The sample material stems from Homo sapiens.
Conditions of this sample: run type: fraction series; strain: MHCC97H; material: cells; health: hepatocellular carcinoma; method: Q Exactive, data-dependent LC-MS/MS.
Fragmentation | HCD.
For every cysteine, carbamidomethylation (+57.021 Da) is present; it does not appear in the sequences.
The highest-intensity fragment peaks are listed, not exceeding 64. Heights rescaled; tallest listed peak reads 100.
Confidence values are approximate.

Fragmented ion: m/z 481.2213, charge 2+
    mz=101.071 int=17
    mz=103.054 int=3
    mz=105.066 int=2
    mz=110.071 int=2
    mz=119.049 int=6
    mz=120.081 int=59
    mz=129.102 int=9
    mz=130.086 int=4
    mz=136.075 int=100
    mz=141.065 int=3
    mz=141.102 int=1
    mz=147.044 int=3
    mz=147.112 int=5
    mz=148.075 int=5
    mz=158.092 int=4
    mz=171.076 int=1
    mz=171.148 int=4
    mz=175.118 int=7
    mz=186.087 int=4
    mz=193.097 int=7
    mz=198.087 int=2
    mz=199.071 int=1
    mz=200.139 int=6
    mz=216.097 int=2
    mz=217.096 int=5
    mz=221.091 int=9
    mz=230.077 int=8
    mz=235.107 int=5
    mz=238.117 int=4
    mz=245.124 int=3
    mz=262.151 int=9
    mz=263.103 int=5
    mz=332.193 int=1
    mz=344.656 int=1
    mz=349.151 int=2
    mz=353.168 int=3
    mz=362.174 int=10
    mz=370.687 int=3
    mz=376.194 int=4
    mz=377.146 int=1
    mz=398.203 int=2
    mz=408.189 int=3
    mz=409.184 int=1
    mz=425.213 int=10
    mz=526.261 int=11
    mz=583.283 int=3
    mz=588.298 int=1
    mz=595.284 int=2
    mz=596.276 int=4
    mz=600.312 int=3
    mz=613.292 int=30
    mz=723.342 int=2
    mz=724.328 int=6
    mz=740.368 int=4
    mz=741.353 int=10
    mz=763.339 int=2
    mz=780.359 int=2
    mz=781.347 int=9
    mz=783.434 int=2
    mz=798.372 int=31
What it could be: {"YGQSTYSR": "near certain, 99%"}
Chemical formula: C41H60N12O15
Precursor mass error: -2.1 ppm
Backbone bonds with an ion: 7 of 7
Source protein: 26S proteasome regulatory subunit 7 (PSMC2, P35998)
Observed mass: 960.428 Da
Order taken from the database: none
Explained peaks: y1 at 175.118, y2 at 262.151, y3 at 425.213, y4 at 526.261, y5 at 613.292, y6 at 741.353, y7 at 798.372, b2 at 221.091, b3 at 349.151, y1-NH3 at 158.092, y2-NH3 at 245.124, y3-NH3 at 408.189, y5-H2O at 595.284, y6-H2O at 723.342, y6-NH3 at 724.328, y6-H2O²⁺ at 362.174, y7-H2O at 780.359, y7-NH3 at 781.347, a2 at 193.097, int GQ at 186.087, int QS-H2O at 198.087, int QS at 216.097, immonium Q at 101.071, immonium Y at 136.075